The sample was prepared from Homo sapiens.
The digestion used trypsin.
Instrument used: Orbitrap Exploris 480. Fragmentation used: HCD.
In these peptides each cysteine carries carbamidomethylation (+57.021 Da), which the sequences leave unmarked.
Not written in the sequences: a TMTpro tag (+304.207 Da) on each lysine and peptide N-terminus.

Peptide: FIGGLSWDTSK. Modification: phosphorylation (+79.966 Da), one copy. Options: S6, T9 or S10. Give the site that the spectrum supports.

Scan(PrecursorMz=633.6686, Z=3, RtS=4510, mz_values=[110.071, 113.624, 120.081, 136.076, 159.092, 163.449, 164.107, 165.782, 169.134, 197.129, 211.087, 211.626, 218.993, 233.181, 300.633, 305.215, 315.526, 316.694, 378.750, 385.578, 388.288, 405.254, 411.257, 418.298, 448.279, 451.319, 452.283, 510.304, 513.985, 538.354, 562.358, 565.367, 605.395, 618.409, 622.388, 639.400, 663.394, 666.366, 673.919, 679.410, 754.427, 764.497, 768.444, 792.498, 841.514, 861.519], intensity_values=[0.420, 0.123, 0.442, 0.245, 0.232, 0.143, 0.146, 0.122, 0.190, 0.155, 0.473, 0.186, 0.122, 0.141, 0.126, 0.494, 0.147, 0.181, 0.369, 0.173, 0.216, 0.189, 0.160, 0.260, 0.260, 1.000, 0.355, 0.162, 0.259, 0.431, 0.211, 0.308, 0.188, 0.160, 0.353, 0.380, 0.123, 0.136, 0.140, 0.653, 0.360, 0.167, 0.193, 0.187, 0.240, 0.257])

On the basis of y3 at 639.400 and y4 at 754.427, the site that fits is S6, not T9. The ions y2 at 538.354, y3 at 639.400 and y4 at 754.427 fit S6 and not S10. Modified at S6: FIGGLS(ph)WDTSK.

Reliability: almost certain
Assignments: Imm-F = 120.081 | Imm-W = 159.092 | tag ion = 305.215 | y1 = 451.319 | b1 = 452.283 | y2 = 538.354 | b2 = 565.367 | b3 = 622.388 | y3 = 639.400 | b4 = 679.410 | y4 = 754.427 | a5 = 764.497 | b5 = 792.498 | b6-H3PO4 = 861.519